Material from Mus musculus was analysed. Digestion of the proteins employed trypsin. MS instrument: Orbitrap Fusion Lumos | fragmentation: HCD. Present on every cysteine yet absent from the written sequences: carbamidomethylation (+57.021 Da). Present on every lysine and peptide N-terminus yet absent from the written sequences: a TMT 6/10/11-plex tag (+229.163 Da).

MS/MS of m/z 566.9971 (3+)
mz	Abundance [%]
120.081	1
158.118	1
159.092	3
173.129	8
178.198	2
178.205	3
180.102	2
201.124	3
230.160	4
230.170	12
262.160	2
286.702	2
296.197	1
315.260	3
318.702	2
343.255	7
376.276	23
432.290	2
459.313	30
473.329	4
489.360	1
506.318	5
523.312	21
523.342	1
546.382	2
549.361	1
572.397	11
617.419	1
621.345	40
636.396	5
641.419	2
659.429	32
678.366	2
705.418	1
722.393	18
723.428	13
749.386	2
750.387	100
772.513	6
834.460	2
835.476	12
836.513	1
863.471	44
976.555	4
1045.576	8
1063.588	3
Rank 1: LYDEIISLM(ox)K
Match probability: 99%
Molecular formula: C72[13C]8H133N13[15N]2O22S
Calculated monoisotopic mass: 1697.9679 Da
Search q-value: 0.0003
From protein: Lysosomal acid lipase/cholesteryl ester hydrolase (Lipa, Q9Z0M5)
Organism: Mus musculus
Neutral mass: 1697.969 Da
Order not shown by the fragments: none
Peak annotations: 750.387 is b4, 863.471 is b5, 621.345 is b3, 659.429 is y4-CH4SO, 459.313 is y2-CH4SO, 376.276 is y1, 523.312 is y2, 722.393 is a4, 723.428 is y4, 835.476 is a5, 230.170 is whole tag, 572.397 is y3-CH4SO, 173.129 is internal IS-CO, 1045.576 is b7-H2O, 343.255 is b1, 772.513 is y5-CH4SO, 636.396 is y3, 506.318 is b2, 976.555 is b6, 230.160 is y2-CH4SO++, 201.124 is internal IS, 315.260 is a1, 1063.588 is b7, 318.702 is y3++, 262.160 is y2++, 286.702 is y3-CH4SO++, 836.513 is y5, 705.418 is y4-H2O